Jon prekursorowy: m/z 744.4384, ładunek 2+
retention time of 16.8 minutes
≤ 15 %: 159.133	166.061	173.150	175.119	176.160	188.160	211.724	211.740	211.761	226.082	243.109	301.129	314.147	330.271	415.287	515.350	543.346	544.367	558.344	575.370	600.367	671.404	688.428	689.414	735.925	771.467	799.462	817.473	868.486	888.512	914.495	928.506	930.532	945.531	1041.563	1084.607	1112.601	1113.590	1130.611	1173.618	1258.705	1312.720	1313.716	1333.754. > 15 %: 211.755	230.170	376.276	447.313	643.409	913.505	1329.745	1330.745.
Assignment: K(tmt)GQGAQNQAK(tmt), fairly confident or (tmt)-KGQGAQNQAK(tmt), doubtful
Localization is not certain.
PTMs: a TMT 6/10/11-plex tag on K1 and a TMT 6/10/11-plex tag on K10
Precursor error: +0.1 ppm
Share of listed intensity explained: 63%
Cleavages seen: 9 of 9
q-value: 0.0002
Explained peaks (top candidate):
376.28	y1 +K(tmt)
447.31	y2 +A
575.37	y3 +Q
689.41	y4 +N
817.47	y5 +Q
888.51	y6 +A
945.53	y7 +G
1130.61	y9 +GQ
415.29	b2 +K(tmt)G
543.35	b3 +Q
600.37	b4 +G
671.40	b5 +A
799.46	b6 +Q
913.51	b7 +N
1041.56	b8 +Q
1112.60	b9 +A
558.34	y3-NH3
928.51	y7-NH3
1113.59	y9-NH3
330.27	a1
515.35	a3
643.41	a5
771.47	a6
1084.61	a9
735.93	p-NH3^2+
243.11	internal GQG
314.15	internal AQN
230.17	intact tag

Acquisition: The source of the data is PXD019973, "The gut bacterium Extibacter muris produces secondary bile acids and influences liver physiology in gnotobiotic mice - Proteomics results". Sample origin: Mus musculus. Experimental condition: material: liver. Proteins were cut into peptides with trypsin. Measurements were performed with Q Exactive HF as the instrument.